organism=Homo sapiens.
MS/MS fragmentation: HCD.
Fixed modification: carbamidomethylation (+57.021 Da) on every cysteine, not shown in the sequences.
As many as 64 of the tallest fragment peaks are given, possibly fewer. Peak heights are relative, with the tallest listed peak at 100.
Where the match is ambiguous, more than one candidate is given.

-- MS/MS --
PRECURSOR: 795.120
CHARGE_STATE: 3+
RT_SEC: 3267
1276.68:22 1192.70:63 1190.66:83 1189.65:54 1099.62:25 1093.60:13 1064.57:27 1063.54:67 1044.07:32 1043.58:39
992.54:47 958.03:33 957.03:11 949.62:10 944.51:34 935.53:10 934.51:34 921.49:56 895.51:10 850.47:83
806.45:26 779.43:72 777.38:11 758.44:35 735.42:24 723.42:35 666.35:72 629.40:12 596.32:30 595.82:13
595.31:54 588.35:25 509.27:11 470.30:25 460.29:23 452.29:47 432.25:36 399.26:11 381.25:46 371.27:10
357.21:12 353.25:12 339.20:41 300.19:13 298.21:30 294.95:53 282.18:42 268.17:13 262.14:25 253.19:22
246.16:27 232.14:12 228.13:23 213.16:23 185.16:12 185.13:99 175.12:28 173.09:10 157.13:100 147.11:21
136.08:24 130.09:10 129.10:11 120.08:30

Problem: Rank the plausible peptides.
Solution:
1. AGLNVLRIINEPTAAAIAYGLDK - good, 90%

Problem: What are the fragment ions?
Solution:
y12+	1190.66
y8+	850.47
y6+	666.35
y7+	779.43
y9+	921.49
y5+	595.31
y10+	992.54
y4+	432.25
b14-NH3++	723.42
b15-H2O++	758.44
y2+	262.14
b11-H2O++	588.35
Imm-Y	136.08
y1+	147.11
y12++	595.82
y11+	1093.60
y3-H2O+	357.21
y1-H2O+	129.10
y1-NH3+	130.09

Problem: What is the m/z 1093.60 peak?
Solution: m/z 1093.60 is identified as y11+, representing the last 11 residues (TAAAIAYGLDK), charge 1+.